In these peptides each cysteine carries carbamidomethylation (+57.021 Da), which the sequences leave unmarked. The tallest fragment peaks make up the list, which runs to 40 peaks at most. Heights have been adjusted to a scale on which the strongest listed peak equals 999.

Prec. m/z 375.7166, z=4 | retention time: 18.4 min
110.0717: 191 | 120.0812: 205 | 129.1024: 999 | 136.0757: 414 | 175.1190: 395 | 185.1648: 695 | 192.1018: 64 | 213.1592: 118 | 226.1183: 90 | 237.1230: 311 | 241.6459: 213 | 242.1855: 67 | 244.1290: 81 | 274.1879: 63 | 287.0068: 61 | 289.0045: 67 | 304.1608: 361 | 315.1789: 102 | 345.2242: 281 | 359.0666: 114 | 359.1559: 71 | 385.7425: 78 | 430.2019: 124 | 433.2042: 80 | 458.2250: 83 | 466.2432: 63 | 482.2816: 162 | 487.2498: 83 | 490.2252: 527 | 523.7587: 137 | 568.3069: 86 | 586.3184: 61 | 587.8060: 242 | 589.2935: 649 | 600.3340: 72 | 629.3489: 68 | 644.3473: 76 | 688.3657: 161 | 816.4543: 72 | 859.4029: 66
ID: LVLKDDKVVGEER
Posterior probability: 99%
PTMs: none; Error: +1.2 ppm; Share of listed intensity explained: 50%; Bond coverage: 11 of 12; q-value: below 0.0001; Species: Caulobacter vibrioides
Ion assignments:
* 175.1190 = y1
* 185.1648 = a2
* 213.1592 = b2
* 242.1855 = int. LK
* 244.1290 = int. KD
* 304.1608 = y2
* 359.1559 = int. KDD
* 433.2042 = y3
* 458.2250 = int. DDKV
* 466.2432 = y8²⁺
* 487.2498 = int. KDDK
* 490.2252 = y4
* 523.7587 = y9²⁺
* 587.8060 = y10²⁺
* 589.2935 = y5
* 644.3473 = y11²⁺
* 688.3657 = y6
* 816.4543 = y7
Apparently also in the isolation window: TYDDFHAVR (3+, m/z 375.18): y2 274.1879, y3 345.2242, y4 482.2816, y5 629.3489, y7 859.4029

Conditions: Source organism: Caulobacter vibrioides. Enzyme: trypsin. Data were collected with HCD fragmentation on Q Exactive Plus.